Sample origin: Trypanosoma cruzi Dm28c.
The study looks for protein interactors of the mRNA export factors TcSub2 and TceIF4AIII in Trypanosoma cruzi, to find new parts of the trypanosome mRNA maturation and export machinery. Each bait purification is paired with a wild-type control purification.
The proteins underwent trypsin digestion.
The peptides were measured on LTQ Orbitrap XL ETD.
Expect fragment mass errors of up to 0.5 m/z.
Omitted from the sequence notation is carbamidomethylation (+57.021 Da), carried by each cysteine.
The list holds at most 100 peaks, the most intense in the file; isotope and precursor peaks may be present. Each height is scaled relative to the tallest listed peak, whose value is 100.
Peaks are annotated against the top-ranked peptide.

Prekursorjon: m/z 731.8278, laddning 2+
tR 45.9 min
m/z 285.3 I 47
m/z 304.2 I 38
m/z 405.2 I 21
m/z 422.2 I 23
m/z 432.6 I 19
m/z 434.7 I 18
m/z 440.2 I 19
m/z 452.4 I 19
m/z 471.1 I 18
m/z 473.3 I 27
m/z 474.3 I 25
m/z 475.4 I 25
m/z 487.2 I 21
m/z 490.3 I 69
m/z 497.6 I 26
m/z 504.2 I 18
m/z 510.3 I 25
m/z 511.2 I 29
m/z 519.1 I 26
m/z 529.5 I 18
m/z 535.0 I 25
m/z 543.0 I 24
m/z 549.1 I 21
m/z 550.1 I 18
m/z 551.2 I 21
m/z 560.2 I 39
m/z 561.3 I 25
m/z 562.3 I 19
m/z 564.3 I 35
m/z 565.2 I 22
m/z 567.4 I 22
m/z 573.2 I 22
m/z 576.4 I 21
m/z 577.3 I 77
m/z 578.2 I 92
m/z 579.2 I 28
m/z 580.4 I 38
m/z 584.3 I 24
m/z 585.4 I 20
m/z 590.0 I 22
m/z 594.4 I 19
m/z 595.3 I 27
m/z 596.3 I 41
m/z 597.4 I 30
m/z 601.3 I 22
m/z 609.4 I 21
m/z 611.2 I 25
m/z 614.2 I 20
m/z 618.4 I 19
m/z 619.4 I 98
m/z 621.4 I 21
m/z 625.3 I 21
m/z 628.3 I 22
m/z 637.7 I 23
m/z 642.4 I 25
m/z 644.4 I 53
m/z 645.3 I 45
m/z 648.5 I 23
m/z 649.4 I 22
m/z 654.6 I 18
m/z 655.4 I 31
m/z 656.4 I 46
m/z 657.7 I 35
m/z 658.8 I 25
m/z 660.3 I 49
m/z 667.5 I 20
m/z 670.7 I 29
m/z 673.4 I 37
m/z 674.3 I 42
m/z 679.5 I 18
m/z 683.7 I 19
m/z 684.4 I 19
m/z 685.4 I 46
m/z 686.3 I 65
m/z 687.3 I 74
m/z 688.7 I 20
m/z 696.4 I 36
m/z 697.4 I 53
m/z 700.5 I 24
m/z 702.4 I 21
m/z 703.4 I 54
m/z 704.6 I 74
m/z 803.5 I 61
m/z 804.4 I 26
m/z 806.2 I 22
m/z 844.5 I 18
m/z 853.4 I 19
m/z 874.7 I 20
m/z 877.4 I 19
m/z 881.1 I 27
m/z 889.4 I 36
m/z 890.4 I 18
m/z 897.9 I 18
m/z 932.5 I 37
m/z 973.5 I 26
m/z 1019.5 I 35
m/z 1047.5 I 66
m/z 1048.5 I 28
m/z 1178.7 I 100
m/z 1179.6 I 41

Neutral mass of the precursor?
That works out to 1461.641 Da: (m/z − 1.00728) × 2.

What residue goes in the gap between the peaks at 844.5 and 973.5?
The distance between the peaks is 129.0, which fits the residue mass of glutamate (E), 129.0.

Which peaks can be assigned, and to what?
y2	304.2
y4	490.3
y5	619.4
y7	803.5
y8	932.5
y9	1047.5
y10	1178.7
y10²⁺	590.0
b3	285.3
b6	660.3
b8	844.5
b9	973.5
y4-NH3	473.3
b6-H2O	642.4
y7 13C	804.4
y9 13C	1048.5
y10 13C	1179.6

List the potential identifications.
NGIMDEALEGEER
P(correct): 0.99
Also possible: none